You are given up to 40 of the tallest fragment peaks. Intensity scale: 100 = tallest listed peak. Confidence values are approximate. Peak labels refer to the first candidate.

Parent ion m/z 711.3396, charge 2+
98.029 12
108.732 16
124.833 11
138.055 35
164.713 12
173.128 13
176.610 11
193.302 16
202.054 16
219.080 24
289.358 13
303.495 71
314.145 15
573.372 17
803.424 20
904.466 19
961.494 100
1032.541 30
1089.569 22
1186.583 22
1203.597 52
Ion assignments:
573.372	y5
803.424	y7 +DD
904.466	y8 +T
961.494	y9 +G
1032.541	y10 +A
1203.597	y12 +NG
219.080	b2 +AM[Oxidation]
Plausible peptides:
#1 AM[Oxidation]NGAGTDDATLIR	0.99
Modified residues: oxidation on M2 | Formula: C56H96N18O23S | Monoisotopic mass: 1420.6616 Da | Cleavages seen: 6 of 13 | Observed mass: 1420.665 Da | Order not shown by the fragments: A1-M2, N3-G4, A10-R14

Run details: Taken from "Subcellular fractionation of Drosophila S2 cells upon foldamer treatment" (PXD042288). Taxon: Drosophila melanogaster. Experimental condition: material: cultured cells; medium: Schneider's Drosophila medium; time: 48 h. Proteins were subjected to digestion with trypsin. The mass spectrometer used was Q Exactive HF, with HCD as the fragmentation method.